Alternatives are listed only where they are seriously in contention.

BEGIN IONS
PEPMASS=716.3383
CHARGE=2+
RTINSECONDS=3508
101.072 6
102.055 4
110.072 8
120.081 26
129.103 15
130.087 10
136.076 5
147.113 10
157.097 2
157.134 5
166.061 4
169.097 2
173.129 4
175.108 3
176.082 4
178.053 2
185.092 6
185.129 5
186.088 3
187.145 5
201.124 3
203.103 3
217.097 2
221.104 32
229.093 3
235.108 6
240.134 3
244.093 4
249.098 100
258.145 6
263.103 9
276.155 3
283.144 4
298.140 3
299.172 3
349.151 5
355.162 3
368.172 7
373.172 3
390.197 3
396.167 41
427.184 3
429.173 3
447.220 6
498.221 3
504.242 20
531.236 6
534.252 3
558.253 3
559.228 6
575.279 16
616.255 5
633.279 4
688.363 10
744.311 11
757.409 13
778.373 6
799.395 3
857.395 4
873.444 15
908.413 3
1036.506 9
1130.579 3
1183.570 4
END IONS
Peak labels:
ion	m/z
y(1)	147.11
y(2)	276.16
y(3)	390.20
y(4)	447.22
y(5)	504.24
y(6)	575.28
y(7)	688.36
y(9)	873.44
y(10)	1036.51
y(11)	1183.57
b(2)	249.10
b(3)	396.17
b(4)	559.23
b(5)	616.26
b(6)	744.31
b(7)	857.40
y(1)-H2O	129.10
y(1)-NH3	130.09
y(2)-H2O	258.15
y(3)-NH3	373.17
y(6)-NH3	558.25
y(8)-NH3	799.40
a(2)	221.10
a(3)	368.17
a(4)	531.24
internal-LA-CO	157.13
internal-LA	185.13
internal-GQ	186.09
internal-GGN	229.09
internal-NE	244.09
internal-GQL	299.17
internal-YGQ	349.15
Imm-Q	101.07
Imm-E	102.06
Imm-H	110.07
Imm-F	120.08
Imm-Y	136.08
Suggested sequence: (pyro)-QHFYGQLAGGNEK (confidence 0.99)
Mods: cyclisation to pyroglutamate on the N-terminus | Theoretical neutral mass: 1430.6579 Da | Precursor mass error: +2.9 ppm | Intensity explained: 79% | Observed mass: 1430.662 Da

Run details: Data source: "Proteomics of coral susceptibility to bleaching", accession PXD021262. Proteolytic enzyme: trypsin. Spectra from Q Exactive, fragmentation method HCD.